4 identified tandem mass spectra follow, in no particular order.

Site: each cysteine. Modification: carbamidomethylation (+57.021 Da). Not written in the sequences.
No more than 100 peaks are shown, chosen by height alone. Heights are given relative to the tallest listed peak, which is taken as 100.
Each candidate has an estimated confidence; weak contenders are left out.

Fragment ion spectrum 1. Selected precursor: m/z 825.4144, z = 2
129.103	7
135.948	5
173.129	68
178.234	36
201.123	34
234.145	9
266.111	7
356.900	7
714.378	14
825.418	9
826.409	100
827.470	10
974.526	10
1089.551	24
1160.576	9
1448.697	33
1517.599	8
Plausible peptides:
* SISSNADFLTEHISK via the M+1 peak, 99%
Peak annotations:
129.10	y1-H2O
173.13	a2
201.12	b2
234.15	y2
714.38	y6
827.47	y7
974.53	y8
1089.55	y9
1160.58	y10
1448.70	y13

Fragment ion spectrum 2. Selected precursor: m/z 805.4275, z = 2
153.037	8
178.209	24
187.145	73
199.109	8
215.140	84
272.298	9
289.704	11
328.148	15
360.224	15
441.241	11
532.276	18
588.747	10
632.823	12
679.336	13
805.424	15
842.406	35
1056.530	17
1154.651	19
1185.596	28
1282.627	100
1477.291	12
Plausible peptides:
* TLLPETIYFGN[+0.9840]NVK, 95%
Peak annotations:
187.15	a2
215.14	b2
328.15	internal PET
360.22	y3
532.28	y5
632.82	y11-H2O^2
679.34	y6
805.42	parent^2
842.41	y7
1056.53	y9
1185.60	y10
1282.63	y11

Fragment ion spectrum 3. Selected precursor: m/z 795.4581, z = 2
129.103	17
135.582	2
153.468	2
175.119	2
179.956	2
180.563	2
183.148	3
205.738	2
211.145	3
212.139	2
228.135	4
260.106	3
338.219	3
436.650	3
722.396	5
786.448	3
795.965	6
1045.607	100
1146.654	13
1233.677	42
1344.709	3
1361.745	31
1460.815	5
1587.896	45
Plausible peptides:
* KVQSTPLLEYLAAR via the M+1 peak, 99%
Peak annotations:
175.12	y1
211.15	b2-NH3
228.14	internal VQ
338.22	b3-H2O
786.45	parent-NH3^2
1045.61	y9
1146.65	y10
1233.68	y11
1344.71	y12-NH3
1361.75	y12
1460.82	y13

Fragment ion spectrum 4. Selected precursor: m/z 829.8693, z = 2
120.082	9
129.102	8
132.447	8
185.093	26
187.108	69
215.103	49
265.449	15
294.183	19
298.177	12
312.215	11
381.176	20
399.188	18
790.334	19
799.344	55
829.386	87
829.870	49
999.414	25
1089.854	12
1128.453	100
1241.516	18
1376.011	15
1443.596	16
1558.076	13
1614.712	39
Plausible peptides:
* DVTTLEEQDDSMFK via the M+1 peak, 90%
Peak annotations:
120.08	imm F
129.10	y1-H2O
187.11	a2
215.10	b2
294.18	y2
399.19	b4-H2O
999.41	y8
1128.45	y9
1241.52	y10

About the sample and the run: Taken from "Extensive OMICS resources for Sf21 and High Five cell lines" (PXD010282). The study covers Spodoptera frugiperda and Trichoplusia ni. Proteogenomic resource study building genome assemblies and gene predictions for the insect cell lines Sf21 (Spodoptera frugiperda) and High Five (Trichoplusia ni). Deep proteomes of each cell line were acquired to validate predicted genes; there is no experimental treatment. Cleavage enzyme: trypsin. Where isotope peaks gave a fragment's charge, it was converted to its singly charged m/z.